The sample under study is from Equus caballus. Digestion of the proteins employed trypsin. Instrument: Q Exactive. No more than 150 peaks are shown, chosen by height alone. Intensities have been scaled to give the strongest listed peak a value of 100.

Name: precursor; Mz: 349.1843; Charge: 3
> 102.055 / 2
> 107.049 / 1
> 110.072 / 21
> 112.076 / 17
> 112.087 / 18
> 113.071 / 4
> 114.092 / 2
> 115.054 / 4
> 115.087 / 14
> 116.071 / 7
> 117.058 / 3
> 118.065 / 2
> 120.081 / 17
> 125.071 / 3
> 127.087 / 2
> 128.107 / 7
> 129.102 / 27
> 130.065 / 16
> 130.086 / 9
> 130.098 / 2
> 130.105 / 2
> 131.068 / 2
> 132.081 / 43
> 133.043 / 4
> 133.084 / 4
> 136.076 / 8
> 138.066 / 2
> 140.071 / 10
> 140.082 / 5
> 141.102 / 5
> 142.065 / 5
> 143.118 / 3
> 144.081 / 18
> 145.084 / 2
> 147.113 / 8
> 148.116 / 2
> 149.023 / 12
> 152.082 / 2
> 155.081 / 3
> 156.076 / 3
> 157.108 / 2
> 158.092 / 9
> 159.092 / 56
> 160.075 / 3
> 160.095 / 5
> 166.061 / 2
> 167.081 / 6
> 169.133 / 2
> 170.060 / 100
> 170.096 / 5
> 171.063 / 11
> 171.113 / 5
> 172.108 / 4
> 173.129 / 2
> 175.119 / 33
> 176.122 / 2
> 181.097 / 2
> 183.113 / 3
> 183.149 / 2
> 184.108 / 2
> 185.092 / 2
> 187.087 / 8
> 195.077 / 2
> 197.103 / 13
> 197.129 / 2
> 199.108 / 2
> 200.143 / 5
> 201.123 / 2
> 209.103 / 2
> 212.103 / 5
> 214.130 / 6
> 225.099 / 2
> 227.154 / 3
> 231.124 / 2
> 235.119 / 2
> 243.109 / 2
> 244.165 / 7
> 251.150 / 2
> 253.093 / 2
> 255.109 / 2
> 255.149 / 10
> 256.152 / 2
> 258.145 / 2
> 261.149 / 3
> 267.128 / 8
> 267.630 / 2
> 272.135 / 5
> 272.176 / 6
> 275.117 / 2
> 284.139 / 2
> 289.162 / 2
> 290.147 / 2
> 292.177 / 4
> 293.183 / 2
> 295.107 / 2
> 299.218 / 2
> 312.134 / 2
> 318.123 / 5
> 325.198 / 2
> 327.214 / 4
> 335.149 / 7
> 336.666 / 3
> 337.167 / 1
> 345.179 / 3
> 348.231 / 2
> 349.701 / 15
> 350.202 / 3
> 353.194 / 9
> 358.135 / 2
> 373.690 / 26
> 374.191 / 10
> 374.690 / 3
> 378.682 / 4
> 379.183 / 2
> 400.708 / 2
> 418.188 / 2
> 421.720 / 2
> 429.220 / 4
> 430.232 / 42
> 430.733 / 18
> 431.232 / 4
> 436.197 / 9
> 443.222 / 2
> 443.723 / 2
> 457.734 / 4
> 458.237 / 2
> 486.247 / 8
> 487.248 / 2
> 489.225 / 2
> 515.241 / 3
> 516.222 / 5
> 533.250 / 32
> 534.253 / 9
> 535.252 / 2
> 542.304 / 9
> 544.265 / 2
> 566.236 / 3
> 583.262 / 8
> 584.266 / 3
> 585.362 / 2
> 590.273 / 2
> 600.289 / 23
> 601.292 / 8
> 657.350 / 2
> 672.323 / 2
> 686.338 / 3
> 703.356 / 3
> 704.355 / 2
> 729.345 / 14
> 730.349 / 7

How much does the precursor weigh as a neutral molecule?
A neutral mass of 1044.531 Da follows from (m/z − 1.00728) × 3.

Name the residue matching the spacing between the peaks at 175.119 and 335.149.
They sit 160.030 apart, and that matches cysteine (C) with carbamidomethylation (residue mass 160.031).

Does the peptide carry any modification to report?
Yes (carbamidomethylation on C7).

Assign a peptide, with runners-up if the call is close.
WIGRPTC(cam)R
Probability: 0.99
Runners-up: none in contention

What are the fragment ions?
159.092 [imm(W)], 430.232 [y7²⁺], 175.119 [y1], 533.250 [y4], 373.690 [y6²⁺], 430.733 [y7²⁺ M+1], 112.087 [imm(R-NH3)], 729.345 [y6-NH3], 374.191 [y6²⁺ M+1], 436.197 [y3], 534.253 [y4 M+1], 158.092 [y1-NH3], 267.128 [y4²⁺], 730.349 [y6-NH3 M+1], 335.149 [y2], 272.176 [a2], 160.095 [imm(W) M+1], 318.123 [y2-NH3], 516.222 [y4-NH3], 327.214 [internal IGR], 431.232 [y7²⁺ M+2], 133.043 [imm(C(cam))], 336.666 [y5-NH3²⁺], 374.690 [y6²⁺ M+2], 515.241 [y4-H2O], 345.179 [y5²⁺], 535.252 [y4 M+2], 421.720 [y7-NH3²⁺], 176.122 [y1 M+1], 418.188 [y3-H2O], 157.108 [y1-H2O], 267.630 [y4²⁺ M+1], 672.323 [y5-NH3], 337.167 [y5-NH3²⁺ M+1]

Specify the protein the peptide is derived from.
Complement factor H (CFH, F7E3H8), residues 1051 to 1058; it is shared, with other genes numbering 1.

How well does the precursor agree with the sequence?
By calculation the m/z is 349.1835, which means an error of +2.2 ppm.

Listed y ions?
y1, y2, y3, y4, y5, y6 and y7.